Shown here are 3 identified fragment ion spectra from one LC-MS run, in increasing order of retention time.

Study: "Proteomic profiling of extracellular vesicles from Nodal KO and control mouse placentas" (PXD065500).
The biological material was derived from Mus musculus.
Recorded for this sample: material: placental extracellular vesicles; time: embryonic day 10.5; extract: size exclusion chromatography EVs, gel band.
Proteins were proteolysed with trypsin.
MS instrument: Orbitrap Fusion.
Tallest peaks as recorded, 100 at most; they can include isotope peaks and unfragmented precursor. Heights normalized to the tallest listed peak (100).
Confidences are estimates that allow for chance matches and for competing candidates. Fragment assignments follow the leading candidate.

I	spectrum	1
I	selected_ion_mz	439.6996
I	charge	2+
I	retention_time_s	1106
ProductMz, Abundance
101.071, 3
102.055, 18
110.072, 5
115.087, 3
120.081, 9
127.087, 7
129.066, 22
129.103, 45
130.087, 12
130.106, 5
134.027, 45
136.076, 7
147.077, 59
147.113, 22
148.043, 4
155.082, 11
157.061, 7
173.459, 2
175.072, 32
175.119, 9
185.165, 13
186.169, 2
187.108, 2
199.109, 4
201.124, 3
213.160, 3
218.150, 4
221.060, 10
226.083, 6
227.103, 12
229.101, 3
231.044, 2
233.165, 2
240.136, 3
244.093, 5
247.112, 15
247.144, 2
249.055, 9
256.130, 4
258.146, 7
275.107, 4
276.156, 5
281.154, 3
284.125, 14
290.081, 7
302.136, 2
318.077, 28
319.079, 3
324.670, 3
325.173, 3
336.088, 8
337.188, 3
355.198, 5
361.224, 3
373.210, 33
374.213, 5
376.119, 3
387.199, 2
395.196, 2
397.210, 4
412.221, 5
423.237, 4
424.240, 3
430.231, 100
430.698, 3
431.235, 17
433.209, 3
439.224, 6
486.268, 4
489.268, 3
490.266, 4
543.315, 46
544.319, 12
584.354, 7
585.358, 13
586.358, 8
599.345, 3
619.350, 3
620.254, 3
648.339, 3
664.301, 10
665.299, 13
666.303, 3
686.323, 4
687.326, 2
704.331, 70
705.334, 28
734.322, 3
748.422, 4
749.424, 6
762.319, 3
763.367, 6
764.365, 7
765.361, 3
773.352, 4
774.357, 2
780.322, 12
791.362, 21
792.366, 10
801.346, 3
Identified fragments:
- 102.055: imm E
- 127.087: int GP-28
- 129.103: y(1)-18
- 130.087: y(1)-17
- 130.106: y(1)-18 13C
- 147.077: a(2)
- 147.113: y(1)
- 155.082: int GP
- 157.061: b(2)-18
- 175.072: b(2)
- 199.109: int PE-28
- 221.060: int SC[+58.0055]-28
- 227.103: int PE
- 231.044: int SC[+58.0055]-18
- 247.112: int C[+58.0055]L-28
- 249.055: int SC[+58.0055]
- 258.146: y(2)-18
- 275.107: int C[+58.0055]L
- 276.156: y(2)
- 284.125: int GPE
- 318.077: b(3)-18
- 319.079: b(3)-18 13C
- 336.088: b(3)
- 355.198: y(3)-18
- 373.210: y(3)
- 374.213: y(3) 13C
- 397.210: int LGPE
- 412.221: y(4)-18
- 430.231: y(4)
- 430.698: precursor-18(2+)
- 431.235: y(4) 13C
- 543.315: y(5)
- 544.319: y(5) 13C
- 686.323: y(6)-18
- 687.326: y(6)-18 13C
- 704.331: y(6)
- 705.334: y(6) 13C
- 773.352: y(7)-18
- 774.357: y(7)-18 13C
- 791.362: y(7)
- 792.366: y(7) 13C
Peptide: SSC[+58.0055]LGPEK (confidence 0.90)
Precursor neutral mass: 877.385 Da

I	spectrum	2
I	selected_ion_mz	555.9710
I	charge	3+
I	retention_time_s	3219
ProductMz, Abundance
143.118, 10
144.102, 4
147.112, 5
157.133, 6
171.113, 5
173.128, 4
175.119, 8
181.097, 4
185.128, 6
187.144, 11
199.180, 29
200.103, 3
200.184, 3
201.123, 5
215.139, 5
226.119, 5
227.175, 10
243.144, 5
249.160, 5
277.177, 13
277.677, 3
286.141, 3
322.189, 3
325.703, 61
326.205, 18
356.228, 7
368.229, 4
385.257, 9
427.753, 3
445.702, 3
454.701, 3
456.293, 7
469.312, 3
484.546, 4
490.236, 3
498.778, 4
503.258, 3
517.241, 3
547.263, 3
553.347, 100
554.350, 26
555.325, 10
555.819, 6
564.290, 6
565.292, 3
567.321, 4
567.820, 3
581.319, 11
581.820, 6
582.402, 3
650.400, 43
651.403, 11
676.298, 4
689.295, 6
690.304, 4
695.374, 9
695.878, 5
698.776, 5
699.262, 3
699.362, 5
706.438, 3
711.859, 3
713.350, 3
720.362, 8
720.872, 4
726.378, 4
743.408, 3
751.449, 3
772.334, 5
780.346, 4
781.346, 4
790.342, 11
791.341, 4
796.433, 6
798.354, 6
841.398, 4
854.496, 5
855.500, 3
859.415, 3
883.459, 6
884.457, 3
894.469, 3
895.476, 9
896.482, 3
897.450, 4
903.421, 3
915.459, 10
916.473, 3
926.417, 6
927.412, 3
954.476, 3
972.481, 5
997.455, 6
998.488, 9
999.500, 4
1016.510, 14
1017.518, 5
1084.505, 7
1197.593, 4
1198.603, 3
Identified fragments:
- 175.119: y(1)
- 199.180: a(2)
- 200.184: a(2) 13C
- 227.175: b(2)
- 243.144: int NK
- 277.177: y(5)(2+)
- 277.677: y(5)(2+) 13C
- 325.703: y(6)(2+)
- 326.205: y(6)(2+) 13C
- 356.228: int INK
- 368.229: y(3)-17
- 385.257: y(3)
- 456.293: y(4)
- 469.312: b(4)
- 517.241: int NKLC[+58.0055]
- 553.347: y(5)
- 554.350: y(5) 13C
- 582.402: b(5)
- 650.400: y(6)
- 651.403: y(6) 13C
- 711.859: y(13)-17(2+)
- 720.362: y(13)(2+)
- 720.872: y(13)(2+) 13C
- 726.378: b(6)-17
- 743.408: b(6)
- 751.449: y(7)
- 897.450: b(8)-18
- 915.459: b(8)
- 916.473: b(8) 13C
- 998.488: b(9)-18
- 999.500: b(9)-18 13C
- 1016.510: b(9)
- 1017.518: b(9) 13C
- 1084.505: y(10)
- 1197.593: y(11)
- 1198.603: y(11) 13C
Peptide: LINKLC[+58.0055]GDTPPAPIR (confidence 0.90)
Organism: Mus musculus | Precursor neutral mass: 1664.891 Da

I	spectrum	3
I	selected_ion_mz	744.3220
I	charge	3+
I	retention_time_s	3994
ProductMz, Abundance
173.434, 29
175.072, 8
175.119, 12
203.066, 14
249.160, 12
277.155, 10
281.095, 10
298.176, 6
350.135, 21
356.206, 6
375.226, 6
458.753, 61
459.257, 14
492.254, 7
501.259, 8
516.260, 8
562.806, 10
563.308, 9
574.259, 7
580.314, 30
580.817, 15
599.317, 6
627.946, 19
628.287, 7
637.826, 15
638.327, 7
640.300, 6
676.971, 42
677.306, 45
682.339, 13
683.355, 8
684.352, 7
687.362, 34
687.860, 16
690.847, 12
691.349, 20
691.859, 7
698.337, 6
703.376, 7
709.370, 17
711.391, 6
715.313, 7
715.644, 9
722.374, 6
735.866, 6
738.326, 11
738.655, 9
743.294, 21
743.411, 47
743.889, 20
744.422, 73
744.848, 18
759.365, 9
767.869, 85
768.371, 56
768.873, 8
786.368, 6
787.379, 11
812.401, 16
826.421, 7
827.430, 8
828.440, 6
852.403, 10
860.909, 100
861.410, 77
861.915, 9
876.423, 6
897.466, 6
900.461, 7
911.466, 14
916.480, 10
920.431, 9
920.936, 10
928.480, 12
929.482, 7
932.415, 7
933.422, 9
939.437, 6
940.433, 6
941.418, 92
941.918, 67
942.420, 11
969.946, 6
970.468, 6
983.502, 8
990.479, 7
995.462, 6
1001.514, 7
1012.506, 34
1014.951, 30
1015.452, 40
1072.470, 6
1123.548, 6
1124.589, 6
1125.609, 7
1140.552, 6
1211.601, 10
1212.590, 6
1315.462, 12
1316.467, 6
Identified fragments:
- 175.072: a(2)
- 175.119: y(1)
- 203.066: b(2)
- 350.135: b(3)
- 458.753: y(8)(2+)
- 459.257: y(8)(2+) 13C
- 580.314: y(10)(2+)
- 580.817: y(10)(2+) 13C
- 627.946: y(15)(3+)
- 628.287: y(15)(3+) 13C
- 637.826: y(11)(2+)
- 638.327: y(11)(2+) 13C
- 676.971: y(16)(3+)
- 677.306: y(16)(3+) 13C
- 687.362: y(12)(2+)
- 687.860: y(12)(2+) 13C
- 703.376: y(6)
- 715.313: y(17)(3+)
- 715.644: y(17)(3+) 13C
- 738.326: precursor-18(3+)
- 738.655: precursor-18(3+) 13C
- 767.869: y(13)(2+)
- 768.371: y(13)(2+) 13C
- 768.873: y(13)(2+) 13C2
- 852.403: y(14)-17(2+)
- 860.909: y(14)(2+)
- 861.410: y(14)(2+) 13C
- 861.915: y(14)(2+) 13C2
- 932.415: y(15)-18(2+)
- 941.418: y(15)(2+)
- 941.918: y(15)(2+) 13C
- 942.420: y(15)(2+) 13C2
- 1014.951: y(16)(2+)
- 1015.452: y(16)(2+) 13C
- 1072.470: y(17)(2+)
- 1315.462: b(10)
- 1316.467: b(10) 13C
Peptide: SDFC[+58.0055]WC[+58.0055]VDKDGRELQGTR (confidence 0.90)
Precursor neutral mass: 2229.944 Da